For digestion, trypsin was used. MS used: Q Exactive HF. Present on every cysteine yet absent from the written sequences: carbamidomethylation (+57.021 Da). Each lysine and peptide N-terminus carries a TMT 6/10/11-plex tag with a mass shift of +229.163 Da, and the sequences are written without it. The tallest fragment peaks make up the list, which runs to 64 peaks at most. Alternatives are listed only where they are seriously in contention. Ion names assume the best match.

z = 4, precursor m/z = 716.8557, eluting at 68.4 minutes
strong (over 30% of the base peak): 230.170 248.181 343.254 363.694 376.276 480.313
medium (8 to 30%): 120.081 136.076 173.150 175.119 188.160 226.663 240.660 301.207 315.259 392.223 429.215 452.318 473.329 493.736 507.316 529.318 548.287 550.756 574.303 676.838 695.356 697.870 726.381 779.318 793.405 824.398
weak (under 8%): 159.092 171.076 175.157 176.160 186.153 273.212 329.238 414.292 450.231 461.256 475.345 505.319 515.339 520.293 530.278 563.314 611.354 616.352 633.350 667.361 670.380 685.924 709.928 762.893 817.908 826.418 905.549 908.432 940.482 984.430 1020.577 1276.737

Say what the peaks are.
* 175.119 = y1
* 450.231 = y4
* 563.314 = y5
* 793.405 = y7
* 908.432 = y8
* 633.350 = y9²⁺
* 697.870 = y10²⁺
* 826.418 = y12²⁺
* 343.254 = b1
* 480.313 = b2
* 240.660 = b2²⁺
* 611.354 = b3
* 726.381 = b4
* 363.694 = b4²⁺
* 429.215 = b5²⁺
* 493.736 = b6²⁺
* 550.756 = b7²⁺
* 817.908 = y12-NH3²⁺
* 315.259 = a1
* 452.318 = a2
* 230.170 = tag ion

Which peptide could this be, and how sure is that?
1) LHMDMENLQEEKDTEISSTR: 90%
Probably co-isolated: AIDSLSIEK (2+, m/z 717.43): y1 376.276, b2 414.292, y2 505.319, b3 529.318, b4 616.352, y6 905.549, y7 1020.577